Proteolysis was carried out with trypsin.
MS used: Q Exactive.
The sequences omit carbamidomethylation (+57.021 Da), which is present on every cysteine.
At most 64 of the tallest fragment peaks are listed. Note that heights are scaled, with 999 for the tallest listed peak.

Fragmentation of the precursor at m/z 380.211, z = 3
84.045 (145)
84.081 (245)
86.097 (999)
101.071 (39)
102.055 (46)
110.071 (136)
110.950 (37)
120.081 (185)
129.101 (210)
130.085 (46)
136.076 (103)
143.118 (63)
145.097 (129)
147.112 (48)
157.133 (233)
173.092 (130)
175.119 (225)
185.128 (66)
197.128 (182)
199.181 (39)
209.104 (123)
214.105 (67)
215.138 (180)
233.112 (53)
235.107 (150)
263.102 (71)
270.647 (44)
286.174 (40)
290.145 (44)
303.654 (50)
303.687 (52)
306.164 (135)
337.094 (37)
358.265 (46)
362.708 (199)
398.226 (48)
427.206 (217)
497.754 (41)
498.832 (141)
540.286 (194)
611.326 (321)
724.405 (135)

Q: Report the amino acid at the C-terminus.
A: Arginine, R.

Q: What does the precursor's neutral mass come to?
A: Multiplying (m/z − 1.00728) by 3 gives a neutral mass of 1137.611 Da.

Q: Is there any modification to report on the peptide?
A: Modifications to report: none.

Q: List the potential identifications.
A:
- ELTALAVHER (prob. 0.98)

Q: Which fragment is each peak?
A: 175.119 = y1; 540.286 = y4; 270.647 = y4^2+; 611.326 = y5; 306.164 = y5^2+; 724.405 = y6; 362.708 = y6^2+; 398.226 = y7^2+; 102.055 = a1; 215.138 = a2; 145.097 = internal-TA-CO; 157.133 = internal-AL-CO; 173.092 = internal-TA; 185.128 = internal-AL; 286.174 = internal-LTA; 84.045 = imm. E-H2O; 86.097 = imm. L/I; 110.071 = imm. H

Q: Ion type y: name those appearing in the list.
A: y1, y4, y5, y6 and y7.

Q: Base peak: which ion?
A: Ion: imm. L/I. m/z: 86.097. Corresponds to the immonium ion of leucine or isoleucine.